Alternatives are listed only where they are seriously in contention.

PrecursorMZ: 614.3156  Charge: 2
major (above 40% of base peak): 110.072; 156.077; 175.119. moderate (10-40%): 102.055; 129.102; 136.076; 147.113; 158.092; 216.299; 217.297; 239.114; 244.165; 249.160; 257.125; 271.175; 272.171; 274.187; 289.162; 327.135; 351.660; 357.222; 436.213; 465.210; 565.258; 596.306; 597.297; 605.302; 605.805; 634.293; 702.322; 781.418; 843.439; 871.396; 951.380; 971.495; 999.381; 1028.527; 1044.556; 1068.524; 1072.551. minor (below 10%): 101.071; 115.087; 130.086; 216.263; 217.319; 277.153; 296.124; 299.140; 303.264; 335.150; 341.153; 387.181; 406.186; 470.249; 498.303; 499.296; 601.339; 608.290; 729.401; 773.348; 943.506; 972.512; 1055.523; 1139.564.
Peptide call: LSRPFQNQTH [confident, 99%]
Monoisotopic mass: 1226.6156 Da; Precursor mass error: +0.8 ppm; Intensity explained: 39%; Bond coverage: 6 of 9; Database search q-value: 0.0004; Observed mass: 1226.617 Da; Termini: one end was not made by the enzyme; Order not fixed by the main ion series: L1-R3, P4-F5
Assigned peaks:
- 156.077: y1
- 110.072: imm(H)
- 1072.551: b9
- 1044.556: a9
- 257.125: y2
- 357.222: b3
- 436.213: y7²⁺
- 605.805: precursor-NH3²⁺
- 971.495: b8
- 239.114: y2-H2O
- 605.302: precursor-H2O²⁺
- 843.439: b7
- 871.396: y7
- 729.401: b6
- 943.506: a8
- 101.071: imm(Q)
- 1055.523: b9-NH3
- 601.339: b5

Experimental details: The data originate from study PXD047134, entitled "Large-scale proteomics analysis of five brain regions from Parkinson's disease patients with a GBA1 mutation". The sample originates from Homo sapiens. Recorded for this sample: material: brain tissue; clinical group: idiopathic Parkinson's disease. Digested with trypsin. Fragmentation was carried out by HCD, with Q Exactive HF as the instrument.